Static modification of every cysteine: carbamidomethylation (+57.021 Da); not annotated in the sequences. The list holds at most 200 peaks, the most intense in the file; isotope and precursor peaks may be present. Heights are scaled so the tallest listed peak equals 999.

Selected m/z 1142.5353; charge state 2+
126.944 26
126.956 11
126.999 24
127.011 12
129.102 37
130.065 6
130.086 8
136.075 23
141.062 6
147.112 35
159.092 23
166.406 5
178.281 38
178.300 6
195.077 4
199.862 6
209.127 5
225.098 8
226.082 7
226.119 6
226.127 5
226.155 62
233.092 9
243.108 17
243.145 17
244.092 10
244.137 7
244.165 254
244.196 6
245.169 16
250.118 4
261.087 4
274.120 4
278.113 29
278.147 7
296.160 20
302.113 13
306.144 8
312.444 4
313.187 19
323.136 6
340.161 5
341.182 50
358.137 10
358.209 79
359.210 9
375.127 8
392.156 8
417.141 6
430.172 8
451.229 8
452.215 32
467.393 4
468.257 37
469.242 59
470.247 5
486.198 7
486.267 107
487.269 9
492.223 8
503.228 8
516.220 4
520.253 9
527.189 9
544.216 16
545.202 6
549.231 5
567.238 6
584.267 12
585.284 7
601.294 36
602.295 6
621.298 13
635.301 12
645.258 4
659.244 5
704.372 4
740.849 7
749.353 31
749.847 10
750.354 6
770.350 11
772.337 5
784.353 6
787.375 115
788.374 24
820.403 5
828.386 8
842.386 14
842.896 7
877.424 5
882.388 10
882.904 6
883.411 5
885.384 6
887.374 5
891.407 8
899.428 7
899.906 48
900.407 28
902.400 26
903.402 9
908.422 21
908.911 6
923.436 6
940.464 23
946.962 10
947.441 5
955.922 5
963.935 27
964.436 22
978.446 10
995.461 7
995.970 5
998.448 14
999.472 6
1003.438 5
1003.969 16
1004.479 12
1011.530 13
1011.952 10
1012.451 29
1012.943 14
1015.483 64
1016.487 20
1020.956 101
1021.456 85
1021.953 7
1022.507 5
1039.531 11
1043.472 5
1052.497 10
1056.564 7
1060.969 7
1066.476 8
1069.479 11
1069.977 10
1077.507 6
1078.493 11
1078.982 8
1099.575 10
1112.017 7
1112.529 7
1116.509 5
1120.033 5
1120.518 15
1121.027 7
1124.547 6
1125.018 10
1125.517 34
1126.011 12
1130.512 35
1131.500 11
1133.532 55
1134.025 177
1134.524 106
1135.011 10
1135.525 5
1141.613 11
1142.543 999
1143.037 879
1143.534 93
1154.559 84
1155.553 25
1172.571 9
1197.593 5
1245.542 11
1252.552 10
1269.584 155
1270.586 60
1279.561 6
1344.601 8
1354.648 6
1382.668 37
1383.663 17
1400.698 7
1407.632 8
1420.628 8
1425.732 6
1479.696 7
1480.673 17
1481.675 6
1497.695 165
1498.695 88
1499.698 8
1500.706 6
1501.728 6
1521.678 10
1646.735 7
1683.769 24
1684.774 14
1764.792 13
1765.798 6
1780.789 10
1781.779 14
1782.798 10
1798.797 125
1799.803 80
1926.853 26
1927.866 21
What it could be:
1. YNNKTYRVDDIDWDQNPK (confidence 0.99)
PTMs: none; Molecular formula: C100H146N28O34; Precursor mass error: +0.2 ppm; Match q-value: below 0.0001; Protein: Piwi-like protein 1 (Piwil1, Q9JMB7); Order not fixed by the main ion series: Y1-N2, Y6-R7
Fragment ions: y_2+ 244.165, precursor-NH3++ 1134.025, b_12+ 1497.695, b_10+ 1269.584, b_14+ 1798.797, y_6+ 787.375, y_4+ 486.267, precursor-NH3++ 13C 1134.524, b_16++ 1020.956, b_12+ 13C 1498.695, b_16++ 13C 1021.456, b_9+ 1154.559, b_14+ 13C 1799.803, y_3+ 358.209, y_8+ 1015.483, y_2-H2O+ 226.155, b_10+ 13C 1270.586, y_4-NH3+ 469.242, precursor-H2O++ 1133.532, y_3-NH3+ 341.182, b_14++ 899.906, y_1-H2O+ 129.102, b_11+ 1382.668, y_4-H2O+ 468.257, y_5+ 601.294, y_9+ 1130.512, y_1+ 147.112, b_12++ 749.353, b_16-NH3++ 1012.451, b_2+ 278.113, b_14++ 13C 900.407, b_15++ 963.935, b_15+ 1926.853, y_7+ 902.400, b_9+ 13C 1155.553, b_13+ 1683.769, y_6+ 13C 788.374, immonium W 159.092, immonium Y 136.075, b_7+ 940.464, b_15++ 13C 964.436, b_15+ 13C 1927.866, y_8+ 13C 1016.487, internal NK 243.145, internal QN 243.108, b_12-NH3+ 1480.673, b_11+ 13C 1383.663, y_2+ 13C 245.169, internal WDQN 544.216, b_13++ 842.386, y_8-NH3+ 998.448, b_14-NH3+ 1781.779, b_13+ 13C 1684.774, b_5+ 621.298, a_8+ 1011.530, internal DW 302.113, y_5-NH3+ 584.267, b_10++ 635.301, b_17++ 1069.479, y_6-NH3+ 770.350, b_8+ 1039.531, y_10+ 1245.542, internal DQ 244.092, y_15++ 946.962, y_17-NH3++ 1052.497, b_14-H2O+ 1780.789, internal DQN 358.137, b_16-H2O++ 1011.952, b_10-NH3+ 1252.552, b_17++ 13C 1069.977, y_4+ 13C 487.269, y_3+ 13C 359.210, y_7+ 13C 903.402, b_4+ 520.253, internal WDQ 430.172, b_3+ 392.156, b_12+ 13C2 1499.698, y_11+ 1344.601, y_1-NH3+ 130.086, b_4-NH3+ 503.228, b_3-NH3+ 375.127, b_17-NH3++ 1060.969, y_13-NH3+ 1646.735, y_16-NH3++ 995.461, b_12-H2O+ 1479.696, b_16++ 13C2 1021.953, y_5+ 13C 602.295, b_12+ 13C3 1500.706, b_7-NH3+ 923.436, b_12-NH3+ 13C 1481.675, internal DWD 417.141, internal DWDQ 545.202, y_14++ 882.904, y_14++ 13C 883.411, y_4-NH3+ 13C 470.247, y_16-NH3++ 13C 995.970, b_8-NH3+ 1022.507, internal QNP 340.161, b_2-NH3+ 261.087, internal DW-CO 274.120, a_2+ 250.118

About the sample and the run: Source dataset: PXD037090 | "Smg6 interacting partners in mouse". The sample was prepared from Mus musculus. Sample conditions: material: chromatoid body from testis; genotype: control (Smg6 floxed, Ngn3-Cre negative); extract: DDX4 immunoprecipitation (chromatoid body isolation). Protein cleavage by trypsin. The spectra come from LTQ Orbitrap Elite, and fragmentation was by HCD.